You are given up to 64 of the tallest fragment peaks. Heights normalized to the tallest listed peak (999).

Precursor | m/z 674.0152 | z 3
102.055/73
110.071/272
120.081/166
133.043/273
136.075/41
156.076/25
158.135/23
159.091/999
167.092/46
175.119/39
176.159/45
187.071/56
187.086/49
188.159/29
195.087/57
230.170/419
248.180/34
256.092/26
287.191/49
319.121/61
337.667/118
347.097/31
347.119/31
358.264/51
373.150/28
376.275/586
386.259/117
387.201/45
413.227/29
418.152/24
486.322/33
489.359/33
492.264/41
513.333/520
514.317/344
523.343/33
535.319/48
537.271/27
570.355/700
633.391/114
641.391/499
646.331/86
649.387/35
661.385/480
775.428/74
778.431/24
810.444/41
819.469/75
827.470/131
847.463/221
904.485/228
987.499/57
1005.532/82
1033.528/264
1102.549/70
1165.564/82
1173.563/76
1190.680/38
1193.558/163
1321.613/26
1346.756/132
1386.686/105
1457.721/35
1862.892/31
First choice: (+229.16)-GVQFWGEC(+57.02)WAGHK(+229.16) (99%)
Molecular formula: C88[13C]8H136N22[15N]2O22S
Calculated mass: 2019.0191 Da
Matched intensity: 83%
From protein: Uncharacterized protein (NEMVEDRAFT_v1g241995, A7S0I9)
Protein positions: 112-124
Species: Nematostella vectensis
Measured neutral mass: 2019.024 Da
Cleavage: one end was not made by the enzyme
Residues the ladder does not order: none
Interpreted peaks:
102.055/73 immonium E
110.071/272 immonium H
120.081/166 immonium F
133.043/273 immonium C(cam)
136.075/41 ?
156.076/25 ?
158.135/23 ?
159.091/999 immonium W
167.092/46 GH-CO internal
175.119/39 ?
176.159/45 ?
187.071/56 GE internal
187.086/49 ?
188.159/29 ?
195.087/57 GH internal
230.170/419 cleaved tag
248.180/34 ?
256.092/26 ?
287.191/49 b1
319.121/61 ?
337.667/118 ?
347.097/31 ?
347.119/31 ?
358.264/51 a2
373.150/28 WGE internal
376.275/586 y1
386.259/117 b2
387.201/45 ?
413.227/29 ?
418.152/24 C(+57.02)WA internal
486.322/33 a3
489.359/33 ?
492.264/41 ?
513.333/520 y2
514.317/344 b3
523.343/33 ?
535.319/48 ?
537.271/27 ?
570.355/700 y3
633.391/114 a4
641.391/499 y4
646.331/86 ?
649.387/35 ?
661.385/480 b4
775.428/74 ?
778.431/24 ?
810.444/41 y5-NH3
819.469/75 a5
827.470/131 y5
847.463/221 b5
904.485/228 b6
987.499/57 y6
1005.532/82 a7
1033.528/264 b7
1102.549/70 ?
1165.564/82 a8
1173.563/76 y8
1190.680/38 ?
1193.558/163 b8
1321.613/26 ?
1346.756/132 ?
1386.686/105 ?
1457.721/35 ?
1862.892/31 ?

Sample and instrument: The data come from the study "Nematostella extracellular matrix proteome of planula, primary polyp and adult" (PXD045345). Material from Nematostella vectensis was analysed. Sample conditions: material: decellularized mesoglea (extracellular matrix). Cleaved with trypsin. The instrument in this experiment was Q Exactive.